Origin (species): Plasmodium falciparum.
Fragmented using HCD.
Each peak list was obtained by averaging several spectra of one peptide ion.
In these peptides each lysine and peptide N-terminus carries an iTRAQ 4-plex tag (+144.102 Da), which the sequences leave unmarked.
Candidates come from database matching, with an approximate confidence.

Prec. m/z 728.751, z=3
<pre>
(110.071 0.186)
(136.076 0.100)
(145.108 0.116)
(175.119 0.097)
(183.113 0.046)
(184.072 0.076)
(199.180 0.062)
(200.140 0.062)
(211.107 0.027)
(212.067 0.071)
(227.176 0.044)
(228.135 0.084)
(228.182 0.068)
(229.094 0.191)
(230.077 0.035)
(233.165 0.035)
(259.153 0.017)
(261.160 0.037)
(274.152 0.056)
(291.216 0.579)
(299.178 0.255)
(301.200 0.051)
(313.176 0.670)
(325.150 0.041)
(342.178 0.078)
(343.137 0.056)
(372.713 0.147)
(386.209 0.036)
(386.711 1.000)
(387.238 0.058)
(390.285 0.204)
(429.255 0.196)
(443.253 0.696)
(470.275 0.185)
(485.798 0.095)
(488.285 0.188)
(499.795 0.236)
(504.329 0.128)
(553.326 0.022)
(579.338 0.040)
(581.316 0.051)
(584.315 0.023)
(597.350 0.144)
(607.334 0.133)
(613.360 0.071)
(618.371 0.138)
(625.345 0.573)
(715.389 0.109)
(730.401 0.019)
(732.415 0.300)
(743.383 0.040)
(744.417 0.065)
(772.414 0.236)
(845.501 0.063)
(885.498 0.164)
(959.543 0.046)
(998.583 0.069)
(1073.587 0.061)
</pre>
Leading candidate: ELTHFLILNNINNNVK (confidence 0.99)
Modifications: only the fixed ones
Formula: C93[13C]6H162N26[15N]2O27
Monoisotopic mass: 2183.2306 Da
Cleavages seen: 15 of 15
Fragment ions: 386.711 b5(2+), 443.253 b6(2+), 313.176 b4(2+), 291.216 y1, 625.345 b4, 732.415 y5, 499.795 b7(2+), 772.414 b5, 390.285 y2, 229.094 NN internal, 488.285 b3, 110.071 H immonium, 470.275 b3-H2O, 885.498 b6, 597.350 a4, 618.371 y4, 607.334 b4-H2O, 504.329 y3, 145.108 cleaved tag, 715.389 y5-NH3, 228.135 LN internal, 342.178 LNN internal, 613.360 b9(2+), 998.583 b7, 744.417 a5, 845.501 y6, 200.140 LN-CO internal, 199.180 LI-CO internal, 1073.587 y8, 387.238 b2, 274.152 b1, 343.137 NNN internal, 959.543 y7, 227.176 LI internal, 261.160 FL internal, 233.165 FL-CO internal